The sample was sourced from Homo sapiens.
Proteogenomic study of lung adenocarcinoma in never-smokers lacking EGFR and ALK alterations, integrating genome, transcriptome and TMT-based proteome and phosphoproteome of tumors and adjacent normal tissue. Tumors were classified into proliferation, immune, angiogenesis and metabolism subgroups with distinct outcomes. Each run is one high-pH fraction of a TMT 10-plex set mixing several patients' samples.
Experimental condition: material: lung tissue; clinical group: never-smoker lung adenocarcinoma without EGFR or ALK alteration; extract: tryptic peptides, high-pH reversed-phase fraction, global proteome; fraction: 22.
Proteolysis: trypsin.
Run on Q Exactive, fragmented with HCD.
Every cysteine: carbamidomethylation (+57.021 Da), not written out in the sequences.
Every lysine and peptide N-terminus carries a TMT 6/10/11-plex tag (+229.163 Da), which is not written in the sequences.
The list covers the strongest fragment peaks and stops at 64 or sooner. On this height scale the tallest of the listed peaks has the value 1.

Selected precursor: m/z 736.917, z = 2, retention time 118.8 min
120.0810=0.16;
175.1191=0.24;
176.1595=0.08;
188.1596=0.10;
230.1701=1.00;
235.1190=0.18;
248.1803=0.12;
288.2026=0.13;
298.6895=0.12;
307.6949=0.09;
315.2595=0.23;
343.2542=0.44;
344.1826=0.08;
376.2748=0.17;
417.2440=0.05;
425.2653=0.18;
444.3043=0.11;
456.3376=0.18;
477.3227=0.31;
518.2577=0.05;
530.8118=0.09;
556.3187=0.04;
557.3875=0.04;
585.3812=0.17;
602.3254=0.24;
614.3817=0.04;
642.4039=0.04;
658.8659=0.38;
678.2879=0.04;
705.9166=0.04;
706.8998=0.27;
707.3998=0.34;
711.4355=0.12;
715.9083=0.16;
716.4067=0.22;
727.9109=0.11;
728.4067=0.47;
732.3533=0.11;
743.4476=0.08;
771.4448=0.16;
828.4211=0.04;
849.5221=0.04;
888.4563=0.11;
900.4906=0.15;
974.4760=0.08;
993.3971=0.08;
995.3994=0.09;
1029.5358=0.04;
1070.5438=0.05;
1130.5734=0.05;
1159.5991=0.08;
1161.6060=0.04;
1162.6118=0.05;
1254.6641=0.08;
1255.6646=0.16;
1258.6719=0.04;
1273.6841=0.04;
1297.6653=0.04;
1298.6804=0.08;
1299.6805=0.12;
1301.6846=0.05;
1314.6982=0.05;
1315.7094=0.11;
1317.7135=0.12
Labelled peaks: 175.1191 y_1, 230.1701 intact tag, 288.2026 y_2, 315.2595 a_1, 343.2542 b_1, 444.3043 y_3, 456.3376 b_2, 556.3187 y_4-NH3, 557.3875 a_3, 585.3812 b_3, 642.4039 b_4, 727.9109 prec-H2O^2, 728.4067 prec-NH3^2, 743.4476 a_5, 771.4448 b_5, 888.4563 y_7, 900.4906 b_6, 1029.5358 b_7, 1130.5734 y_9
Possible identities:
- LLEGEEERLR (prob. 99%)
Formula: C60[13C]4H110N17[15N]O21; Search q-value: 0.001; Protein's organism: Homo sapiens; Order not shown by the fragments: none